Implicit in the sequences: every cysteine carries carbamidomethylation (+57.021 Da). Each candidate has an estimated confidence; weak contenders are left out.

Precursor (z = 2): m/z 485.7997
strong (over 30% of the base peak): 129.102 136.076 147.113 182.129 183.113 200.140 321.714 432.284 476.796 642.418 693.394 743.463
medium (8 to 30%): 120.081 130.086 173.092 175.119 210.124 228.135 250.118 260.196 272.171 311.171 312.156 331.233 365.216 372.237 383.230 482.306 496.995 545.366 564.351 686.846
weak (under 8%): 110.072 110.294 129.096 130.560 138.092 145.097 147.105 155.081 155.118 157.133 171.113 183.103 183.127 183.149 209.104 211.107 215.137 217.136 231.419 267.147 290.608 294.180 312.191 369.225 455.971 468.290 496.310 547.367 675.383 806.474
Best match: QVTPLTALK, probability 99%
Mods: none; Elemental formula: C44H79N11O13; Calculated mass: 969.5859 Da; Precursor mass error: -1.1 ppm; Intensity explained: 65%; Backbone bonds with an ion: 7 of 8; Residues the ladder does not order: Q1-V2
Explained peaks:
y_1-18 129.10
y_1-17 130.09
internal-TA-28 145.10
y_1 147.11
internal-TA-18 155.08
internal-TA 173.09
a_2 200.14
b_2-18 210.12
b_2-17 211.11
internal-LT 215.14
b_2 228.14
y_2 260.20
internal-TPL-18 294.18
b_3-18 311.17
b_3-17 312.16
internal-TPL 312.19
y_6^2 321.71
y_3 331.23
y_7^2 372.24
internal-PLTA 383.23
y_4 432.28
precursor-18^2 476.80
internal-PLTAL 496.31
y_5 545.37
y_6 642.42
b_7-18 693.39
y_7 743.46
b_8-18 806.47

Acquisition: The sample derives from Homo sapiens. Which fragmentation method? HCD.